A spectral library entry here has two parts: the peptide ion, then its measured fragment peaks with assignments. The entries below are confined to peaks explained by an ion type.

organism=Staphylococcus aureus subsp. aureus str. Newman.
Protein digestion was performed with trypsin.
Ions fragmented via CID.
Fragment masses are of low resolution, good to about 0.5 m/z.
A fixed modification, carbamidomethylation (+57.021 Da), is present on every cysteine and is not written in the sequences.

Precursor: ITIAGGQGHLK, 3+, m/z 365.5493
187.11|7.4% <a2>
215.08|11.6% <b2>
310.29|3.7% <b3-H2O>
348.65|8.5% <y7(2+)>
384.24|17.3% <y8(2+)>
399.27|1.1% <b4>
440.77|100.0% <y9(2+)>
491.32|43.5% <y10(2+)>
696.42|4.4% <y7>
767.47|3.0% <y8>
Chance of being right: 0.99

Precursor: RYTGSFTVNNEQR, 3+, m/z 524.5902
175.06|10.4% <y1>
330.72|11.4% <y5(2+)>
380.40|10.8% <y6(2+)>
393.33|14.0% <a3>
398.39|21.7% <b7-H2O(2+)>
407.30|19.2% <b7(2+)>
432.39|16.3% <y3>
447.85|100.0% <b8-H2O(2+)>
456.72|18.8% <b8(2+)>
513.79|25.1% <b9(2+)>
635.56|20.3% <b11(2+)>
643.37|20.9% <y5-NH3>
660.37|92.1% <y5>
661.38|16.9% <y5 iso1>
694.42|37.6% <b6-H2O>
699.48|22.3% <b12(2+) or y12-H2O(2+)>
712.46|30.5% <b6>
759.50|12.8% <y6>
795.48|14.6% <b7-H2O>
813.55|31.3% <b7>
Chance of being right: 0.99

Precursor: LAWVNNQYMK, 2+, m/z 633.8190
278.15|2.4% <y2>
371.17|14.3% <b3>
441.25|11.7% <y3>
470.27|7.5% <b4>
541.76|100.0% <y8(2+)>
569.33|3.6% <y4>
577.24|5.8% <y9(2+)>
584.39|3.9% <b5>
624.59|28.1% <p-H2O(2+)>
683.32|11.5% <y5>
797.40|65.7% <y6>
809.42|4.9% <b7-NH3>
896.47|40.0% <y7>
972.48|5.2% <b8-NH3>
1082.55|22.5% <y8>
1120.53|7.7% <b9>
1153.57|2.6% <y9>
Chance of being right: 0.99